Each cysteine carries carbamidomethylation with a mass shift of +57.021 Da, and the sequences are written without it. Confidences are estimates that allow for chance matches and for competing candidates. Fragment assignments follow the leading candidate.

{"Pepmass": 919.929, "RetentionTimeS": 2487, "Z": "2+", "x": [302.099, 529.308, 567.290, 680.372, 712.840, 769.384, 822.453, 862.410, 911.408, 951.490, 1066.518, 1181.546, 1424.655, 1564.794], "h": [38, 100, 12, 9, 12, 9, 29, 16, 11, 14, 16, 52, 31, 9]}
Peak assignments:
- 567.29: y5
- 680.37: y6
- 822.45: y8
- 951.49: y9
- 1066.52: y10
- 1181.55: y11
- 1424.66: y13
- 712.84: y13(2+)
- 769.38: y14(2+)
- 862.41: y16(2+)
- 302.10: b3
- 911.41: precursor-NH3(2+)
Matches: {"DGEIDKDDEAAISAAYR": 0.99}
PTMs: none | Formula: C76H119N21O32 | Calculated mass: 1837.8330 Da | Bonds covered: 9 of 16 | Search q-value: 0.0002 | Protein match: Hypothetical phosphoglucomutase (BruAb2_0833, Q577F8) | Species: Brucella abortus | Observed mass: 1837.843 Da | Stretches of unproven order: G2-E3, D5-K6, S13-R17

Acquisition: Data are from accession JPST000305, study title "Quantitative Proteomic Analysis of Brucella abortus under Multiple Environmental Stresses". The specimen is from Brucella abortus. Experimental condition: strain: 104-M; material: cells. Digestion of the proteins employed trypsin. The instrument in this experiment was Q Exactive.